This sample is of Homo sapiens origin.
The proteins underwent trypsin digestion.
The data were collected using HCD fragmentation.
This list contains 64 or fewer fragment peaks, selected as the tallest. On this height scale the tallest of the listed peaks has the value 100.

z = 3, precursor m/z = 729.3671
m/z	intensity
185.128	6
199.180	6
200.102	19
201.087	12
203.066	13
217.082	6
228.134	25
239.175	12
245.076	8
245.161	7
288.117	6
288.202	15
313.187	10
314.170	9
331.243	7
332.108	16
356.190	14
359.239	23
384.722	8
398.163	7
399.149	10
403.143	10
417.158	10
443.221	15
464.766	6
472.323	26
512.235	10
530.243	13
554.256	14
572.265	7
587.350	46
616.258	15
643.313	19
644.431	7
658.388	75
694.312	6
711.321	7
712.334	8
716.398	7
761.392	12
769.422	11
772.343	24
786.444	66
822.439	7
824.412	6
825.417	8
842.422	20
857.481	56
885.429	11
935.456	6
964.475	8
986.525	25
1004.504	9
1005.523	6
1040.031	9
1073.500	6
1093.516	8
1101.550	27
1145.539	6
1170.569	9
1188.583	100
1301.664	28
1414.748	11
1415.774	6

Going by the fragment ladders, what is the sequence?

From precursor m/z 729.3671 and charge 3+, the neutral mass comes to 2185.079 Da.

Starting from water plus a proton (19.018), the y series reads from the C-terminus:
y2 288.202: +269.184 = possibly L/I + R (order not shown)
y3 359.239: +71.037 = A
y4 472.323: +113.084 = L/I
y5 587.350: +115.027 = D
y6 658.388: +71.038 = A
y7 786.444: +128.056 = Q
y8 857.481: +71.037 = A
y9 986.525: +129.044 = E
y10 1101.550: +115.025 = D
y11 1188.583: +87.033 = S
y12 1301.664: +113.081 = L/I
y13 1414.748: +113.084 = L/I
Difference between MH+ and the last y ion: 771.34 = residues left unassigned

Starting from a proton (1.007), the b series reads from the N-terminus:
b2 228.134: +227.127 = possibly A + R, or L/I + N, or Q + V (order not shown)
b3 356.190: +128.056 = Q
b4 443.221: +87.031 = S
b5 572.265: +129.044 = E
b7 772.343: +200.078 = possibly A + E (order not shown)
b8 885.429: +113.086 = L/I

Together the steps give [gap 227.127]QSE[gap 200.078]LLSDEAQADLA[gap 269.184], with each open stretch written as its mass. L = Leu or Ile.

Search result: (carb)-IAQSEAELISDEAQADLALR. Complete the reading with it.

(carb)-IA accounts for the 227.127 gap (calc. 227.127).
AE accounts for the 200.078 gap (calc. 200.080).
LR accounts for the 269.184 gap (calc. 269.185).
Its calculated mass is 2185.086 Da, and the precursor gives 2185.079.

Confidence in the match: firm
Ions assigned: 288.202 = y2; 359.239 = y3; 472.323 = y4; 587.350 = y5; 658.388 = y6; 786.444 = y7; 857.481 = y8; 986.525 = y9; 1101.550 = y10; 1188.583 = y11; 1301.664 = y12; 1414.748 = y13; 228.134 = b2; 356.190 = b3; 443.221 = b4; 572.265 = b5; 772.343 = b7; 885.429 = b8; 769.422 = y7-NH3; 384.722 = y7-H2O++; 1170.569 = y11-H2O; 554.256 = b5-H2O; 185.128 = internal LA; 200.102 = internal AQ; 201.087 = internal EA; 203.066 = internal SD; 217.082 = internal SE; 245.076 = internal DE; 288.117 = internal SEA; 314.170 = internal AEL; 332.108 = internal SDE; 403.143 = internal SDEA; 417.158 = internal SEAE